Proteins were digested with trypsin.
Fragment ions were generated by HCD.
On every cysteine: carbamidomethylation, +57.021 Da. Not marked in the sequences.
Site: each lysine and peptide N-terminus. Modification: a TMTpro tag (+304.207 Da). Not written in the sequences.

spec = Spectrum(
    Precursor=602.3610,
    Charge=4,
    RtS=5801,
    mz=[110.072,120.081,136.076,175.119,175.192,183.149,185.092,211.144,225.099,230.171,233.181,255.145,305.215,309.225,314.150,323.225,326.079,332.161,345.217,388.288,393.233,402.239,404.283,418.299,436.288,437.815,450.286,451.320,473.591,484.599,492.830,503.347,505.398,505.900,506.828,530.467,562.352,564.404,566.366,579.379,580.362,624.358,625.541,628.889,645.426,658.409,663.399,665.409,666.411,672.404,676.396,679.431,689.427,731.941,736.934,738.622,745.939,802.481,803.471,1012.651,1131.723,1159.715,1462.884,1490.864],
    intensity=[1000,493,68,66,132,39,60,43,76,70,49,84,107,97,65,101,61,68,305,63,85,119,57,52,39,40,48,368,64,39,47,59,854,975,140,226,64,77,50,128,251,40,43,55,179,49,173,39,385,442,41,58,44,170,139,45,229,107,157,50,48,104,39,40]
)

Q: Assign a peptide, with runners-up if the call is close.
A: IRDPILFPSFIHSQK [99%]

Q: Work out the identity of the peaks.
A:
m/z 451.320: y1
m/z 579.379: y2
m/z 666.411: y3
m/z 803.471: y4
m/z 402.239: y4++
m/z 624.358: y8++
m/z 418.299: b1
m/z 689.427: b3
m/z 345.217: b3++
m/z 450.286: b5++
m/z 1012.651: b6
m/z 506.828: b6++
m/z 1159.715: b7
m/z 580.362: b7++
m/z 628.889: b8++
m/z 672.404: b9++
m/z 1490.864: b10
m/z 745.939: b10++
m/z 802.481: b11++
m/z 562.352: y2-NH3
m/z 393.233: y4-H2O++
m/z 663.399: b9-H2O++
m/z 736.934: b10-H2O++
m/z 1131.723: a7
m/z 1462.884: a10
m/z 183.149: int(PI-CO)
m/z 185.092: int(PS)
m/z 211.144: int(PI)
m/z 225.099: int(HS)
m/z 314.150: int(FPS-H2O)
m/z 332.161: int(FPS)
m/z 110.072: imm. H
m/z 120.081: imm. F
m/z 305.215: whole tag